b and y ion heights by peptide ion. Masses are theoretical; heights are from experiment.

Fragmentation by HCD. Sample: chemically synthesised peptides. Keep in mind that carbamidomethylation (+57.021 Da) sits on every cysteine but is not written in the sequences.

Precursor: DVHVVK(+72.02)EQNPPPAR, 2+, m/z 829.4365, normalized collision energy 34
175.119  1000 y1
343.209  300 y3
352.162  456 b3
440.232  125 b7²⁺
440.262  109 y4
451.230  139 b4
537.314  139 y5
750.414  125 b6
771.923  951 y13²⁺
908.458  101 y8
1108.575  115 y9
1207.643  96 y10
1306.711  94 y11

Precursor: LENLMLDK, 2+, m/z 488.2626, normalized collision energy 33
147.113  399 y1
243.134  597 b2
262.140  714 y2
357.177  421 b3
375.224  613 y3
506.264  560 y4
601.301  24 b5
619.348  256 y5
733.391  1000 y6
862.434  675 y7

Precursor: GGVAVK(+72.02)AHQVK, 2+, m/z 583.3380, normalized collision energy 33
115.050  13 b2
147.113  328 y1
214.119  779 b3
246.181  145 y2
285.156  621 b4
374.240  141 y3
384.224  145 b5
391.730  144 y6²⁺
441.264  195 y7²⁺
476.782  334 y8²⁺
511.299  433 y4
526.317  69 y9²⁺
582.336  548 y5
584.340  52 b6
655.377  27 b7
782.452  1000 y6
792.436  60 b8
881.520  574 y7
952.557  654 y8
1019.563  125 b10

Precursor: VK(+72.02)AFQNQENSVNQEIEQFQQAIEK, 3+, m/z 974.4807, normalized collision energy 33
147.113  408 y1
276.155  430 y2
300.192  962 b2
371.229  758 b3
389.239  365 y3
460.277  475 y4
509.254  92 b8²⁺
518.297  294 b4
566.275  50 b9²⁺
588.335  346 y5
609.791  173 b10²⁺
646.356  305 b5
716.394  511 y6
760.399  129 b6
863.462  614 y7
888.457  248 b7
895.950  129 y15²⁺
952.971  119 y16²⁺
965.961  139 b16²⁺
991.521  446 y8
1017.492  195 y17²⁺
1017.500  195 b8
1120.563  1000 y9
1131.543  116 b9
1218.575  127 b10
1233.647  606 y10
1317.643  117 b11
1362.690  333 y11
1431.686  66 b12
1490.749  106 y12
1604.792  335 y13
1688.787  94 b14

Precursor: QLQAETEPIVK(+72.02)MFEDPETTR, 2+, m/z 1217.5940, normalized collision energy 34
175.119  116 y1
242.150  93 b2
276.167  23 y2
370.208  108 b3
377.214  68 y3
441.246  31 b4
603.310  1000 y5
718.337  76 y6
847.379  40 y7
994.448  79 y8
1125.488  128 y9
1325.604  113 y10
1424.673  67 y11
1634.809  279 y13
1864.900  57 y15

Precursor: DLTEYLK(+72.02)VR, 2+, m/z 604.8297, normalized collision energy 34
175.119  211 y1
229.118  300 b2
274.187  154 y2
294.197  6 y4²⁺
330.166  111 b3
375.729  30 y5²⁺
459.209  26 b4
474.303  361 y3
587.388  500 y4
622.272  15 b5
750.451  1000 y5
879.493  579 y6
980.541  716 y7

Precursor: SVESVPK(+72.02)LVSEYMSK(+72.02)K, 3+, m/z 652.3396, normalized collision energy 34
147.113  508 y1
187.108  750 b2
316.150  184 b3
347.229  309 y2
403.182  168 b4
434.261  639 y3
502.251  118 b5
565.301  494 y4
614.327  89 b11²⁺
727.384  332 y11²⁺
728.365  586 y5
799.420  102 b7
857.407  181 y6
944.439  1000 y7
1043.508  461 y8
1156.592  448 y9
1453.761  152 y11

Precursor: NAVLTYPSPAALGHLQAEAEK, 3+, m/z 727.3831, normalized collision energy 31
147.113  308 y1
186.087  653 b2
276.155  141 y2
285.156  1000 b3
347.193  139 y3
398.240  64 b4
476.235  36 y4
499.287  86 b5
547.272  228 y5
548.293  77 y10²⁺
583.812  13 y11²⁺
667.857  722 y13²⁺
675.331  75 y6
711.373  29 y14²⁺
759.899  732 y15²⁺
841.431  101 y16²⁺
891.955  70 y17²⁺
925.474  57 y8
948.497  320 y18²⁺
982.495  364 y9
1017.518  21 b20²⁺
1095.579  153 y10
1166.616  75 y11
1237.654  13 y12
1334.706  160 y13
1518.791  130 y15
1681.854  14 y16

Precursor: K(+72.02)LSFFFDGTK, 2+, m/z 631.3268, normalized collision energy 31
147.113  146 y1
248.160  21 y2
305.182  316 y3
314.207  260 b2
348.192  18 b5²⁺
401.239  183 b3
420.209  178 y4
479.239  1 b7²⁺
548.308  7 b4
558.274  45 b9²⁺
567.277  193 y5
695.376  16 b5
714.346  206 y6
861.414  162 y7
948.446  1000 y8
1061.530  223 y9

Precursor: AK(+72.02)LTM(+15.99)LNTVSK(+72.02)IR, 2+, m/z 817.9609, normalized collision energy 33
175.119  282 y1
272.160  1000 b2
288.203  125 y2
385.245  240 b3
486.292  65 b4
488.319  95 y3
575.351  341 y4
633.328  30 b5
674.420  202 y5
746.412  19 b6
775.467  281 y6
782.442  20 y12²⁺
889.510  670 y7
1002.594  594 y8
1147.603  17 b10
1149.630  162 y9
1250.677  429 y10
1347.719  24 b11
1363.761  259 y11